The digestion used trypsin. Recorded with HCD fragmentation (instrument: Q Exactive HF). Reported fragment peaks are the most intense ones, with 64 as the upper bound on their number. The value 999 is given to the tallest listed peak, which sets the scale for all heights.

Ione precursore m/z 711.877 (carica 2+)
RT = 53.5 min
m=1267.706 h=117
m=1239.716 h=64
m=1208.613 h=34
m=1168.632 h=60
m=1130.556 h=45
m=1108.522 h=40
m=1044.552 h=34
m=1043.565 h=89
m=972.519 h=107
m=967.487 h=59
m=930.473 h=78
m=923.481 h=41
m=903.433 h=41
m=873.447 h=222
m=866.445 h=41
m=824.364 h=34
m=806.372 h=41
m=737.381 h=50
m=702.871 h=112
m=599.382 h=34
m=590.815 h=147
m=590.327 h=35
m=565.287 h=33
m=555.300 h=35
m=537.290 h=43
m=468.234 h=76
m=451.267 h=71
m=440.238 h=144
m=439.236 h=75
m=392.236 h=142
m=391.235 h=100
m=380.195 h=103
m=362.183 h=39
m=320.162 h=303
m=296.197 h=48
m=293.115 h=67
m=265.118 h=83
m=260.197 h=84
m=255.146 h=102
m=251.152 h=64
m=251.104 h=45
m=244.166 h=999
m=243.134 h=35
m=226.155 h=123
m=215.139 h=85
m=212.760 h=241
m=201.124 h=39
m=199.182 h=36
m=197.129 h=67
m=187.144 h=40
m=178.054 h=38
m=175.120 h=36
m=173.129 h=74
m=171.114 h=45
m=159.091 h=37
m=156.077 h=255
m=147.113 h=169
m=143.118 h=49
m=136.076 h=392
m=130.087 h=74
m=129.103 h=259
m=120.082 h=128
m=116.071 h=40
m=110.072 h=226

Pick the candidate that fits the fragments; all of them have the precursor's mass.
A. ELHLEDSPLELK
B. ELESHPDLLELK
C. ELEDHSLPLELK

Answer: A
Tally of matched b and y ions: 8 for A, 4 for B and 6 for C.

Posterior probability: 0.99
Peak annotations: 129.10 y1-H2O; 110.07 immonium H; 147.11 y1; 590.82 y10++; 702.87 parent-H2O++; 380.20 b3; 1043.57 y9; 215.14 a2; 260.20 y2; 930.47 y8; 130.09 y1-NH3; 903.43 b8-H2O; 806.37 b7-H2O; 362.18 b3-H2O; 243.13 b2; 599.38 y5